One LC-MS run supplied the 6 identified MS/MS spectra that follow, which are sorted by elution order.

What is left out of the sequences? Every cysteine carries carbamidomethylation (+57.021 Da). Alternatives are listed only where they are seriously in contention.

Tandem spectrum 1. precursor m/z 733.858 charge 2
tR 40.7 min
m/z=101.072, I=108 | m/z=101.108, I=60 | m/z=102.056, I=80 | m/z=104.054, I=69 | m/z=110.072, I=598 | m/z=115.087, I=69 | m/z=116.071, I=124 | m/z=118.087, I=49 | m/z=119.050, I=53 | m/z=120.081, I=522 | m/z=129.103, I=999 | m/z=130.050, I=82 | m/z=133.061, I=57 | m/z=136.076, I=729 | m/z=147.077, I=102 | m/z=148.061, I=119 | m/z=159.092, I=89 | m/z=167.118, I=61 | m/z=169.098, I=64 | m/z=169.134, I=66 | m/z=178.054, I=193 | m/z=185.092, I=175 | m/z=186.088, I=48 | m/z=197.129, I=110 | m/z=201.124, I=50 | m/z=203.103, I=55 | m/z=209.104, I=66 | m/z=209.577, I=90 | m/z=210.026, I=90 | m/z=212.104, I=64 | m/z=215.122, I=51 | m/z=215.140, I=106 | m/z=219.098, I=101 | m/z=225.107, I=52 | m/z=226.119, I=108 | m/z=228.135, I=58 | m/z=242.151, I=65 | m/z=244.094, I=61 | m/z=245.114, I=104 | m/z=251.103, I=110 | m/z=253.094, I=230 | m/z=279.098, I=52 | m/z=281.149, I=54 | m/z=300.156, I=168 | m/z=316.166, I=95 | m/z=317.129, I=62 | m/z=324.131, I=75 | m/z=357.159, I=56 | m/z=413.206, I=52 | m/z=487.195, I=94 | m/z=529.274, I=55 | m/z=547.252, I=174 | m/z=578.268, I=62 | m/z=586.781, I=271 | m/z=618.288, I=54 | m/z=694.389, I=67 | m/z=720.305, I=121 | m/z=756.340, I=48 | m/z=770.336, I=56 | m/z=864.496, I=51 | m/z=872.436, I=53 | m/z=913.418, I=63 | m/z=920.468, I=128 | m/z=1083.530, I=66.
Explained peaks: Imm-Y (136.076); Imm-H (110.072); b10 2+ (586.781); y4 (547.252); b8 (920.468); Imm-Q (101.072); int YAHD (487.195); int AHD (324.131); Imm-M (104.054); b10-NH3 2+ (578.268); int MNA (317.129); a1 (101.108); b3-NH3 (357.159); y5 (618.288)
Putative peptide: KMNALQYAHDYL (90%)
PTMs: none
Elemental formula: C66H99N17O19S
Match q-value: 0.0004

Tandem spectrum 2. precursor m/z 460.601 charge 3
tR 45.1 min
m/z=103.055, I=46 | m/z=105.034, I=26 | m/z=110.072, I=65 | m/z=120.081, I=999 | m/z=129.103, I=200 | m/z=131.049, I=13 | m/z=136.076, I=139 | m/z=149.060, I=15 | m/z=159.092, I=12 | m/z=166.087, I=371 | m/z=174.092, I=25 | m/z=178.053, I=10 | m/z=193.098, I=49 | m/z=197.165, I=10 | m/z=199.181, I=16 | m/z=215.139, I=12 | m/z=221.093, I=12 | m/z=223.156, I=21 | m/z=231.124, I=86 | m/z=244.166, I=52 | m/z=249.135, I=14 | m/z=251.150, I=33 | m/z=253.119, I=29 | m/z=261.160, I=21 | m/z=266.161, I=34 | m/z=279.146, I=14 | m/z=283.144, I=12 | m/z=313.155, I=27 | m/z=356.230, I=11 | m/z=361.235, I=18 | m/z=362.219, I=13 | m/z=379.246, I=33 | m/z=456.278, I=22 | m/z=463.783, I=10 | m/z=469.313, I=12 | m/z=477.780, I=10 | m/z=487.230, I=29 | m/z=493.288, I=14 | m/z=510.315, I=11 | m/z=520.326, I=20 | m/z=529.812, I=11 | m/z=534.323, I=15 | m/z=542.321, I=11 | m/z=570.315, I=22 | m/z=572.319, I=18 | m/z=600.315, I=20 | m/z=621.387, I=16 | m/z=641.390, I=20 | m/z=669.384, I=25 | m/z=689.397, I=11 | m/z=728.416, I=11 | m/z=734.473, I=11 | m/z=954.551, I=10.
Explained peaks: Imm-F (120.081); y1 (166.087); Imm-Y (136.076); Imm-H (110.072); int GY-CO (193.098); b2 (266.161); b3 (379.246); int HL (251.150); y2 (313.155); int HL-CO (223.156); b3-H2O (361.235); b6 (621.387); b10 2+ (534.323); b5 (493.288); b2-NH3 (249.135); b3-NH3 (362.219); int GY (221.093); int LGGK (356.230); b7 (734.473)
Putative peptide: KHLGGKILGYFF (99%)
PTMs: none
Elemental formula: C69H102N16O14
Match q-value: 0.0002

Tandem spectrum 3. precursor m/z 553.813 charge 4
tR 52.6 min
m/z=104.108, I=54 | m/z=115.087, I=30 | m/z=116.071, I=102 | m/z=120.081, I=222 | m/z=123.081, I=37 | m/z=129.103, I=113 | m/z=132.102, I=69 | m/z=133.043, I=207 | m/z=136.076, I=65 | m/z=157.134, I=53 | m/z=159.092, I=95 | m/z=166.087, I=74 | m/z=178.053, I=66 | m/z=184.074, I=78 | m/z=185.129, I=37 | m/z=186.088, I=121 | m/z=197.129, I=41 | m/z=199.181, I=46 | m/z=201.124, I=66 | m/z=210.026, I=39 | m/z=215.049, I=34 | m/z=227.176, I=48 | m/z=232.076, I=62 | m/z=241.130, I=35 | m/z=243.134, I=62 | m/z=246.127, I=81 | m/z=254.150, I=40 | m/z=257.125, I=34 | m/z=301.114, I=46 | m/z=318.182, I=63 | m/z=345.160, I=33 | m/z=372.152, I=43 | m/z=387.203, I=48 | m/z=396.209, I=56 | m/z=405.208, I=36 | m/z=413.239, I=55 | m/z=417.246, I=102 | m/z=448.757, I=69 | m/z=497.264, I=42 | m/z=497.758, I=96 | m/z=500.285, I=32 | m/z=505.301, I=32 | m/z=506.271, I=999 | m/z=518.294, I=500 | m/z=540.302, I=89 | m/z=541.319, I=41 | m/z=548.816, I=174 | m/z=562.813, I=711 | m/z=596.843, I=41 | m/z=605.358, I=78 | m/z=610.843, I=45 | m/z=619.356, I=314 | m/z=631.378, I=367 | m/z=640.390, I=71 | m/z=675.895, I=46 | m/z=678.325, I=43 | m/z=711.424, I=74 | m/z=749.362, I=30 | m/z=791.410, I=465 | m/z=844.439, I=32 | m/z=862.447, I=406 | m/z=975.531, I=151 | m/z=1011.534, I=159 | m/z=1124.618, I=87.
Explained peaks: b9 2+ (506.271); b10 2+ (562.813); y4 (518.294); y6 (791.410); y7 (862.447); y5 (631.378); b11 2+ (619.356); Imm-C(cam) (133.043); b9 (1011.534); y8 (975.531); int AN (186.088); y3 (417.246); b9-NH3 2+ (497.758); b10 (1124.618); b6 (711.424); b5 (640.390); b8 2+ (448.757); y1 (132.102); y2-H2O (243.134); int AC (232.076); y6 2+ (396.209); b7 2+ (413.239); int LA-CO (157.134); int II (227.176); y6-H2O 2+ (387.203); int II-CO (199.181); b12 2+ (675.895); int NAD (301.114); b11-NH3 2+ (610.843); int ANAD (372.152); b9-H2O 2+ (497.264); b4 (541.319); int LA (185.129); int QQ (257.125); int LAC (345.160); y7-H2O (844.439); y4-H2O (500.285)
Putative peptide: KRQQVANADIILACLTREI (99%)
PTMs: only the fixed ones
Elemental formula: C94H166N30O29S
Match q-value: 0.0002

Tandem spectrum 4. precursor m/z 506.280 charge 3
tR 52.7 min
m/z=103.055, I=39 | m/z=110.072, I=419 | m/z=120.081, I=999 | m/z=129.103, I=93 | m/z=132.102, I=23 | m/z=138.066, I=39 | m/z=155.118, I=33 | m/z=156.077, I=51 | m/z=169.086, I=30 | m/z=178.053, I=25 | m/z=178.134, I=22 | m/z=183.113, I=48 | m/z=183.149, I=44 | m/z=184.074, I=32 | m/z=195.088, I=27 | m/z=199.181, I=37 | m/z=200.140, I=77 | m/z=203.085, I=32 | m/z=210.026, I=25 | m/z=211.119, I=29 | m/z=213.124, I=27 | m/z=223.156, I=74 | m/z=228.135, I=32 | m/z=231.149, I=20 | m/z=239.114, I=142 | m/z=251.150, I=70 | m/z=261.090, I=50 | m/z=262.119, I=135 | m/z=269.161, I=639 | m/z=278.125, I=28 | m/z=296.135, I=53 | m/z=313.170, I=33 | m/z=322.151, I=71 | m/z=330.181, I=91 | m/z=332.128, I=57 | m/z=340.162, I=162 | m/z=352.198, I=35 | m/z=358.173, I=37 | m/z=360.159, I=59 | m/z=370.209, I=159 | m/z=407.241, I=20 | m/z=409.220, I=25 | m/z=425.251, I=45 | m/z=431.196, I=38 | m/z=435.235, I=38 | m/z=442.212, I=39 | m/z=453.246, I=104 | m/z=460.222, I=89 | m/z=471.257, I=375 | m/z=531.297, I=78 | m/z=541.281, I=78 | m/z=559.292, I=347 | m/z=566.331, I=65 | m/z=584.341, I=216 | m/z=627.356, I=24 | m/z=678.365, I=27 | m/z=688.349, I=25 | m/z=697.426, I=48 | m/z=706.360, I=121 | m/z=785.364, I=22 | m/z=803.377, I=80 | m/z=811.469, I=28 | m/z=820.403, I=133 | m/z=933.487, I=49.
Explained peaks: Imm-F (120.081); y2 (269.161); Imm-H (110.072); y4 (471.257); b5 (559.292); y5 (584.341); int TTH (340.162); y3 (370.209); int TH (239.114); int FN (262.119); b7 (820.403); b6 (706.360); y4-H2O (453.246); b4 (460.222); b7-NH3 (803.377); b5-H2O (541.281); a5 (531.297); b2 (200.140); int TTH-H2O (322.151); y2-H2O (251.150); y5-H2O (566.331); int MEV (360.159); int AME (332.128); int ME (261.090); b8 (933.487); b2-NH3 (183.113); y6 (697.426); b4-H2O (442.212); int AMEV (431.196); y3-H2O (352.198); b3-H2O (313.170); int NL (228.135); int AM (203.085); int TH-CO (211.119); y7 (811.469); a6 (678.365); b6-H2O (688.349); y1 (132.102)
Putative peptide: KAMEVFNLLTTHI (99%)
PTMs: none
Elemental formula: C69H113N17O19S
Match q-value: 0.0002

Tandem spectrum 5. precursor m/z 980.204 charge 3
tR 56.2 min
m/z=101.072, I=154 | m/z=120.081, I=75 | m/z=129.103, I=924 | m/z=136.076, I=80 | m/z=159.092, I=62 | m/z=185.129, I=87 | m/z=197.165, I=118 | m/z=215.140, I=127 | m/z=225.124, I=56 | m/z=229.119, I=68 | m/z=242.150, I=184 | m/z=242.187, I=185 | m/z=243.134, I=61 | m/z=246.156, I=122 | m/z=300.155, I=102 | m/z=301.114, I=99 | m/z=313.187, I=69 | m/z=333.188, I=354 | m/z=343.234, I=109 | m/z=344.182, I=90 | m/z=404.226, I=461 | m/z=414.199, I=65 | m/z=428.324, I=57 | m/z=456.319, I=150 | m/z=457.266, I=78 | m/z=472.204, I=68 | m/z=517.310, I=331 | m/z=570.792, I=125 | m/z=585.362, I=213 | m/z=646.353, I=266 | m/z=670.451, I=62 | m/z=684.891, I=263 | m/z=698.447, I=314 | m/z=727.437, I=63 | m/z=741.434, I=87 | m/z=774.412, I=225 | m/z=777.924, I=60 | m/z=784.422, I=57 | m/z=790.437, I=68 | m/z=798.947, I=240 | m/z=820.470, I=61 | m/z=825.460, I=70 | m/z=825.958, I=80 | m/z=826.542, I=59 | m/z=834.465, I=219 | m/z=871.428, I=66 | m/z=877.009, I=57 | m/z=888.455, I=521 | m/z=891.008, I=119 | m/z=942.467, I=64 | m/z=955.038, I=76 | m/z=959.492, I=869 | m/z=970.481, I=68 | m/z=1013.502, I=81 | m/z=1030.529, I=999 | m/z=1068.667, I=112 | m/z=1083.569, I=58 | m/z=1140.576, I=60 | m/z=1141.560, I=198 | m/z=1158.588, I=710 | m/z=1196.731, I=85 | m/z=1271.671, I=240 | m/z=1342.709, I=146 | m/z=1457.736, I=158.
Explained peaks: y10 (1030.529); y9 (959.492); y11 (1158.588); y8 (888.455); y4 (404.226); y3 (333.188); y5 (517.310); b6 (698.447); y6 (646.353); b12 2+ (684.891); b14 2+ (798.947); y12 (1271.671); y7 (774.412); b15 2+ (834.465); b5 (585.362); y11-NH3 (1141.560); b2 (242.187); int LQ (242.150); y14 (1457.736); Imm-Q (101.072); b4 (456.319); y13 (1342.709); int LT (215.140); y11-H2O 2+ (570.792); y2 (246.156); b16 2+ (891.008); b9 (1068.667); b3 (343.234); int IDA (300.155); int QGD (301.114); int TLE (344.182); int AL (185.129); b13 2+ (741.434); b10 (1196.731); y10-NH3 (1013.502); b15-NH3 2+ (825.958); int LTLE (457.266); b17 2+ (955.038); b15-H2O 2+ (825.460); int ALQ (313.187); b14-NH3 2+ (790.437); int DI (229.119); y8-NH3 (871.428); int LQGD (414.199); y9-NH3 (942.467); a6 (670.451); int LE (243.134); y11-H2O (1140.576); b7 (826.542); a4 (428.324); int LE-H2O (225.124)
Putative peptide: KLTLEIKELQGDIDALQAANQELASRA (99%)
PTMs: none
Elemental formula: C126H216N36O44
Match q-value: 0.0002

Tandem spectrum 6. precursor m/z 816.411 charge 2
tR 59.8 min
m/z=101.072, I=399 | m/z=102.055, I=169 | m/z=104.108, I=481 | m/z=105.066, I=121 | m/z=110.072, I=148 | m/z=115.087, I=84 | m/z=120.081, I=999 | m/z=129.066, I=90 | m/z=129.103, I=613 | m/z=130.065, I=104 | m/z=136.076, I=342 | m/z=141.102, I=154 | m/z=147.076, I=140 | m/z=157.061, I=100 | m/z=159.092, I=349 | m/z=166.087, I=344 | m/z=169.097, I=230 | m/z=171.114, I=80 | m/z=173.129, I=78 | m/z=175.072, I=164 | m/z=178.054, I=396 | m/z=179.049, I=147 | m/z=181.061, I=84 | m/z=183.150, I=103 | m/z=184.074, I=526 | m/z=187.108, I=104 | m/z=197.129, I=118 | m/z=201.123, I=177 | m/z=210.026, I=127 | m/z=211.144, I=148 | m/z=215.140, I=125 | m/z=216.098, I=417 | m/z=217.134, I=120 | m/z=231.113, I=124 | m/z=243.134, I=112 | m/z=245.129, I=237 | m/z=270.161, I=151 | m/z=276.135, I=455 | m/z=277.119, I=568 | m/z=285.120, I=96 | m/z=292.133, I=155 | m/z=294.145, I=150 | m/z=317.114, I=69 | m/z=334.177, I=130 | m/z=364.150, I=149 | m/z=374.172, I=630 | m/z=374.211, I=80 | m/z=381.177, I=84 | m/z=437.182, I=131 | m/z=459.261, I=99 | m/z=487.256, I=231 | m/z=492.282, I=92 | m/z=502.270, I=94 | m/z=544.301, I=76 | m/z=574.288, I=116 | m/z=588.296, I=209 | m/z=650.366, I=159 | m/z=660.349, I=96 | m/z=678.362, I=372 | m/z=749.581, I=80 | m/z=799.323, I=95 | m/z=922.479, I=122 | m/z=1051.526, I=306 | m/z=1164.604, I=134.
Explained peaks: Imm-F (120.081); int PFE (374.172); y2-NH3 (277.119); y2-H2O (276.135); Imm-Q (101.072); b5 (678.362); Imm-W (159.092); y1 (166.087); Imm-Y (136.076); b8 (1051.526); int PFEI (487.256); Imm-E (102.055); a5 (650.366); y2 (294.145); y3-NH3 (364.150); b9 (1164.604); int SYW (437.182); b7 (922.479); int PFEIS (574.288); b5-H2O (660.349); b4 (492.282); y3 (381.177)
Putative peptide: KLSYWPFEISSQF (99%)
PTMs: none
Elemental formula: C80H110N16O21
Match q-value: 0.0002

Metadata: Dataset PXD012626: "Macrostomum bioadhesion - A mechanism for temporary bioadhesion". The material is from Macrostomum lignano. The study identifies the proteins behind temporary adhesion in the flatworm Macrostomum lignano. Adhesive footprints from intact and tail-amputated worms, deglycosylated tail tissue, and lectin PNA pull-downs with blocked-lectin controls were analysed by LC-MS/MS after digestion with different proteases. Sample details: strain: DV1; material: tail tissue; extract: deglycosylated. Enzymatic digestion was performed using Lys-N. Precursors were fragmented using HCD; instrument: Q Exactive.